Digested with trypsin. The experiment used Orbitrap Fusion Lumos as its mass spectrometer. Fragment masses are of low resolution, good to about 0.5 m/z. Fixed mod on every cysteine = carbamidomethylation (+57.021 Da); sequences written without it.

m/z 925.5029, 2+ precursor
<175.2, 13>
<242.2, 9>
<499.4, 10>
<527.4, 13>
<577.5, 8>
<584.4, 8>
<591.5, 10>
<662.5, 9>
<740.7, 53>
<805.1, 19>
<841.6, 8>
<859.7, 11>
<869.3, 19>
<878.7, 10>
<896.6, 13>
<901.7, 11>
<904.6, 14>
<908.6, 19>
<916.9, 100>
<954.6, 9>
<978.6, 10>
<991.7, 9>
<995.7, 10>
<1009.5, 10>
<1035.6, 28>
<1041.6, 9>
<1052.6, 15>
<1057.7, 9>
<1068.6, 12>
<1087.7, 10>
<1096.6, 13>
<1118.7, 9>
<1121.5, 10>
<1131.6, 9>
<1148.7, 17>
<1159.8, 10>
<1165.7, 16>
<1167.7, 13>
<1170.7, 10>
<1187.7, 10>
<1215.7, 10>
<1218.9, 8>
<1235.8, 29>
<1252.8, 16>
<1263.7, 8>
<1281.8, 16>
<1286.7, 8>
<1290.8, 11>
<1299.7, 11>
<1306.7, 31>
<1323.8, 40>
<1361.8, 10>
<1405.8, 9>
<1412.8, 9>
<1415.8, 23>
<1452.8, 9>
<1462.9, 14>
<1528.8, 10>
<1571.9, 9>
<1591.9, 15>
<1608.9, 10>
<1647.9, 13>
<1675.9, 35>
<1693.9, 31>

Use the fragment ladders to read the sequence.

The precursor is at m/z 925.5029, its charge is 2+, and its neutral mass is 1848.991 Da.

y series (read from the C-terminus; start 19.018, water plus a proton):
y1 175.2: +156.2 = R
y 896.6: +721.4 = a stretch of undetermined residues
y 1009.5: +112.9 = L/I
y 1096.6: +87.1 = S
y 1167.7: +71.1 = A
y 1323.8: +156.1 = a gap consistent with R, or G + V
y 1452.8: +129.0 = E
y 1693.9: +241.1 = a gap consistent with K/Q + L/I
Subtract the last y ion from the whole peptide (MH+): 156.1 = R

b ladder, read from the N-terminal end, beginning with a proton (1.007):
b 527.4: +526.4 = a stretch of undetermined residues
b 584.4: +57.0 = G
b 841.6: +257.2 = a gap consistent with A + W, or C(+57.02) + P, or E + K/Q, or R + T
b 954.6: +113.0 = L/I
b 1068.6: +114.0 = perhaps N, or G + G
b 1215.7: +147.1 = F
b 1286.7: +71.0 = A
b 1415.8: +129.1 = E
b 1528.8: +113.0 = L/I
b 1675.9: +147.1 = F
Delta (MH+ - H2O - last b): 156.1 = R

Joining the ladders at b 584.4 and y 1167.7: 98.9 = V

Result: R<gap 241.1>EGVASL<gap 114.0>FAELFR, incomplete where a mass is shown. Read L as L or I.

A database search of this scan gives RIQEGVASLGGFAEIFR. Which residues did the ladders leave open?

241.1 = IQ (calculated 241.143)
114.0 = GG (calculated 114.043)
The whole peptide comes to 1848.985 Da, against 1848.991 measured.

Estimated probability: 0.99
Fragment annotation: prec-H2O^2+ at 916.9; y13 at 1323.8; b16 at 1675.9; y13-NH3 at 1306.7; y16 at 1693.9; b14 at 1415.8; b4 at 527.4; y11 at 1167.7; y8 at 896.6; a16 at 1647.9; y1 at 175.2; y10 at 1096.6; b11 at 1068.6; a12 at 1187.7; b12 at 1215.7; a4 at 499.4; b15 at 1528.8; y9 at 1009.5; b9 at 954.6; y13^2+ at 662.5; a2 at 242.2; y14 at 1452.8; b13 at 1286.7; b5 at 584.4; b8 at 841.6